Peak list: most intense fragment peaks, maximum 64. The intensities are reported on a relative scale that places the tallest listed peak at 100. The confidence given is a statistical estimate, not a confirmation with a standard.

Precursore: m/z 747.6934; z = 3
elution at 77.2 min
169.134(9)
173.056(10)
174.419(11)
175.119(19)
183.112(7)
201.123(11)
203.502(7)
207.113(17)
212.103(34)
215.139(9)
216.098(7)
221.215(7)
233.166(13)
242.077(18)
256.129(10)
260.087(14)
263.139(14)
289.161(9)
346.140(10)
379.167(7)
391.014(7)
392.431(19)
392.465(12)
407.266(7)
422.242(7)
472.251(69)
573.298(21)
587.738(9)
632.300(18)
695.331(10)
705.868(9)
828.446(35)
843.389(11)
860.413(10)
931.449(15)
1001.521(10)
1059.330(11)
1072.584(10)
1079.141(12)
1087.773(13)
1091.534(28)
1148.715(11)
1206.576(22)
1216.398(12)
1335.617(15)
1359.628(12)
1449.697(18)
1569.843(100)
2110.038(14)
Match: DGSFLSSVLEDFENKTPAER (0.90)
PTMs: none
Precursor mass error: -0.6 ppm
Explained intensity: 24%
Bond coverage: 7 of 19
Protein match: Ubiquitin carboxyl-terminal hydrolase (A0A3Q0KSJ1)
Location: 89-108
Fragment matches: 472.251 -> y4 | 1206.576 -> y10 | 573.298 -> y5 | 175.119 -> y1 | 242.077 -> b3-H2O | 1335.617 -> y11 | 260.087 -> b3 | 173.056 -> b2

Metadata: Species sampled: Schistosoma mansoni. Conditions of this sample: material: esophageal fragment; time: adult, 45 days after mouse infection. The peptides result from digestion with trypsin.